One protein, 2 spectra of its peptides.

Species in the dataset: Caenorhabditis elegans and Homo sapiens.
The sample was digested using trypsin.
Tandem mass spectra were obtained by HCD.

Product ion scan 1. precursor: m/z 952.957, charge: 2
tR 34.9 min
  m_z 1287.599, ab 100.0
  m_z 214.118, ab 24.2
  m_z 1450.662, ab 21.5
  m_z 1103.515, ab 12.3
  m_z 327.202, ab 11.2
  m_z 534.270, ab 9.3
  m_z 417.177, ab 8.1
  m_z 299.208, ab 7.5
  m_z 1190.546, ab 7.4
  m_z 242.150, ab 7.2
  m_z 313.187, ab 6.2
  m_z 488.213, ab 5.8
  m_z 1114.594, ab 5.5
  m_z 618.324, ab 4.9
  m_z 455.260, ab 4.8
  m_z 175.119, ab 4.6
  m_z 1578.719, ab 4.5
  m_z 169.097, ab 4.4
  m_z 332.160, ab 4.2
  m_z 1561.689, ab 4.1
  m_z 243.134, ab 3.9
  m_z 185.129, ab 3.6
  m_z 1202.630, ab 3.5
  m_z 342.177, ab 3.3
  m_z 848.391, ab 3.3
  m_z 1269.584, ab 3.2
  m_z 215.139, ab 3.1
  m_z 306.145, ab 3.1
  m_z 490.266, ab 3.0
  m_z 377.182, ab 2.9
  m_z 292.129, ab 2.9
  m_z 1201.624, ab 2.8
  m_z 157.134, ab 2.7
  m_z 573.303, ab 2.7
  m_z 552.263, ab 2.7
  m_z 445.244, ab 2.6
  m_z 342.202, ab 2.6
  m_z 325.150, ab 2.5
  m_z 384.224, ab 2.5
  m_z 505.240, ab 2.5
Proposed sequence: AAALQYPSPSAAQDMVER
Reliability: 0.90
What each peak is:
1287.599	y12
214.118	b3
1450.662	y13
1103.515	y10
327.202	b4
534.270	y4
299.208	a4
1190.546	y11
242.150	int(LQ)
313.187	int(ALQ)
618.324	b6
455.260	b5
175.119	y1
1578.719	y14
1561.689	y14-NH3
185.129	int(AL)
848.391	y7
1269.584	y12-H2O
292.129	int(QY)
157.134	int(AL-CO)
552.263	y10++
384.224	int(AALQ)

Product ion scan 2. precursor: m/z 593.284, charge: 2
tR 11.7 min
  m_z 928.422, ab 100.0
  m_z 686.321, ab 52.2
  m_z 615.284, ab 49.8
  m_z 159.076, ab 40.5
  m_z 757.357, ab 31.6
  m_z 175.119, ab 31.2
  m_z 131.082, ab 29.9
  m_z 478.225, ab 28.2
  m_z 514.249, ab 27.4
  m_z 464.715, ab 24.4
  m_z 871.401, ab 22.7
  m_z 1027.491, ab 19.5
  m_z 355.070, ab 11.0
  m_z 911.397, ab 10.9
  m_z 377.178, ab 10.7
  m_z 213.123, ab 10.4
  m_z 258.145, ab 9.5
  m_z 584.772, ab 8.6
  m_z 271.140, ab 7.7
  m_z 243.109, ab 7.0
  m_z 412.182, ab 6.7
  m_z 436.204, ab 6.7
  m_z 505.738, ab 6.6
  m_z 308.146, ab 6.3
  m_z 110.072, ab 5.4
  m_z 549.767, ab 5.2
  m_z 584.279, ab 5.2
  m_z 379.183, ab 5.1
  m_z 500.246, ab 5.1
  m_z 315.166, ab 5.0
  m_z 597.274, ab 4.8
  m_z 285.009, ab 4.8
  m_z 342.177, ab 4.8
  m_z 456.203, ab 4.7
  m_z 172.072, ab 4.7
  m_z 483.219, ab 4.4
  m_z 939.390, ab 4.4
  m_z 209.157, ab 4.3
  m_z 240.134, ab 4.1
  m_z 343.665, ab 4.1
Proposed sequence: SAVGNAAHTSDR
Reliability: 0.99
What each peak is:
928.422	y9
686.321	y6
615.284	y5
159.076	b2
757.357	y7
175.119	y1
131.082	a2
478.225	y4
514.249	y10++
464.715	y9++
871.401	y8
1027.491	y10
911.397	y9-NH3
377.178	y3
258.145	b3
584.772	p-NH3++
271.140	int(VGN)
243.109	int(GNA)
412.182	b5-NH3
436.204	y8++
505.738	y10-NH3++
110.072	imm. H
549.767	y11++
584.279	p-H2O++
379.183	y7++
500.246	b6
315.166	b4
597.274	y5-H2O
342.177	int(AVGN)
456.203	y9-NH3++
172.072	int(GN)
483.219	b6-NH3
240.134	b3-H2O
343.665	y6++

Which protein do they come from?
Breast cancer anti-estrogen resistance protein 1 (BCAR1, P56945, Homo sapiens).

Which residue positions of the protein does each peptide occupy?
SAVGNAAHTSDR (524-535), AAALQYPSPSAAQDMVER (832-849).

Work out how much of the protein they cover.
covered=30; length=870 residues; coverage=3%